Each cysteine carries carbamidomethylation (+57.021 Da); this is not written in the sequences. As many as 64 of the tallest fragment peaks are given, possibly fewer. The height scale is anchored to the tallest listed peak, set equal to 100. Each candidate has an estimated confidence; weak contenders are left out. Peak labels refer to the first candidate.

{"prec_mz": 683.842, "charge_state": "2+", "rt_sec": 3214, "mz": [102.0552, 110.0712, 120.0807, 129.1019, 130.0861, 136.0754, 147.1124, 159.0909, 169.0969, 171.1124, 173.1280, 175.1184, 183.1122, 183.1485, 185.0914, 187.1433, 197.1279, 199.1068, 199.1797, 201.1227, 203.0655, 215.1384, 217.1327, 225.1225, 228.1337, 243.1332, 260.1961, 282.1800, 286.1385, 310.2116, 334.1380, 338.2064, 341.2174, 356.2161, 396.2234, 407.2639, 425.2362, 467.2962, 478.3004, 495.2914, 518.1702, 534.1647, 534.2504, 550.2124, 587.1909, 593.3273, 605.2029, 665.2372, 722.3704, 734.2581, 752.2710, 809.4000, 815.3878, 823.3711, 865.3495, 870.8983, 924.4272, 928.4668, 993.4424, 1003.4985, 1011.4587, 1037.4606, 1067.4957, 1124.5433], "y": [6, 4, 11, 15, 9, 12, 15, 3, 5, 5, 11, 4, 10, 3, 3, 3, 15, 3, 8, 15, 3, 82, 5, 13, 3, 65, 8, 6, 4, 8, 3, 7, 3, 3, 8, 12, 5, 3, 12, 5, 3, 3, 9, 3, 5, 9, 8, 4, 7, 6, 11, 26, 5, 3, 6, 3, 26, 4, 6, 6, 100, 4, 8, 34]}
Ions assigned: a(1) = 102.0552; imm. F = 120.0807; y(1)-H2O = 129.1019; y(1)-NH3 = 130.0861; y(1) = 147.1124; int(IS-CO) = 173.1280; int(IS-H2O) = 183.1122; int(IS) = 201.1227; int(SD) = 203.0655; a(2) = 215.1384; b(2)-H2O = 225.1225; b(2) = 243.1332; y(2) = 260.1961; int(DAF) = 334.1380; b(3)-H2O = 338.2064; b(3) = 356.2161; y(3) = 407.2639; b(4)-H2O = 425.2362; y(4) = 478.3004; y(5) = 593.3273; y(6) = 722.3704; y(7) = 809.4000; y(8) = 924.4272; y(9)-H2O = 993.4424; y(9) = 1011.4587; y(10) = 1124.5433
What it could be: {"ELISDSEDAFIK": "99%"}
PTMs: none | Monoisotopic mass: 1365.6664 Da | Measured neutral mass: 1365.669 Da | Residues the ladder does not order: E1-L2

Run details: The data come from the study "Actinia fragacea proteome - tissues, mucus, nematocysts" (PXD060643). The sample derives from Actinia fragacea. Recorded for this sample: material: nematocysts; extract: SDT buffer protein extract, trypsin digest. Protease used: trypsin. Acquisition instrument: Q Exactive HF.